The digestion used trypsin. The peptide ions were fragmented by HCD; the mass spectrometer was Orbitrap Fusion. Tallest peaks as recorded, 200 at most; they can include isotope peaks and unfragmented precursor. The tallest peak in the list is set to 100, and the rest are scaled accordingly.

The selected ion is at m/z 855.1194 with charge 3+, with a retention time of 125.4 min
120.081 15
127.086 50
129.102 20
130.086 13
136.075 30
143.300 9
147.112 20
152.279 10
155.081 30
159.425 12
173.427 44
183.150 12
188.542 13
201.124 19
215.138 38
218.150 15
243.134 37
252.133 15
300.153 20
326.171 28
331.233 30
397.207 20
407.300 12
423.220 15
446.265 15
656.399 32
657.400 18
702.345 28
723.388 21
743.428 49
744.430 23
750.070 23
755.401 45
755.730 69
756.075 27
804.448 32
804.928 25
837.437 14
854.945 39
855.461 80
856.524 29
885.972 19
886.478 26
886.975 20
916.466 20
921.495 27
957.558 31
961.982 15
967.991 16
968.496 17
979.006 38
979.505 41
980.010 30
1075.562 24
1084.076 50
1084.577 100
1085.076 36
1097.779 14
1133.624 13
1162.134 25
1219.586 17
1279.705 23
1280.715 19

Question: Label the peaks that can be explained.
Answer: y1 +K at 147.112, y2 +A at 218.150, y3 +L at 331.233, y4 +D at 446.265, y6 +PL at 656.399, y7 +S at 743.428, y9 +TI at 957.558, y12 +GQH at 1279.705, y15²⁺ +SIQ at 804.448, y16²⁺ +Y at 885.972, y17²⁺ +A at 921.495, y18²⁺ +D at 979.006, y20²⁺ +PL at 1084.076, y21³⁺ +P at 755.401, b2 +LE at 243.134, b3 +G at 300.153, b4 +P at 397.207, y1-H2O at 129.102, y1-NH3 at 130.086, y2-NH3 at 201.124, y20-NH3²⁺ at 1075.562, a2 at 215.138, internal-GP-CO at 127.086, internal-GP at 155.081, internal-GPP at 252.133, internal-PLD at 326.171, immonium Y at 136.075, y6 13C at 657.400, y7 13C at 744.430, y21³⁺ 13C at 755.730, y16²⁺ 13C at 886.478, y16²⁺ 13C2 at 886.975, y18²⁺ 13C at 979.505, y18²⁺ 13C2 at 980.010, y20²⁺ 13C at 1084.577, y20²⁺ 13C2 at 1085.076, y12 13C at 1280.715

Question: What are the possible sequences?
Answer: LEGPPLDAYSIQGQHTISPLDLAK
ID confidence: 99%
Lower-ranked matches: nothing close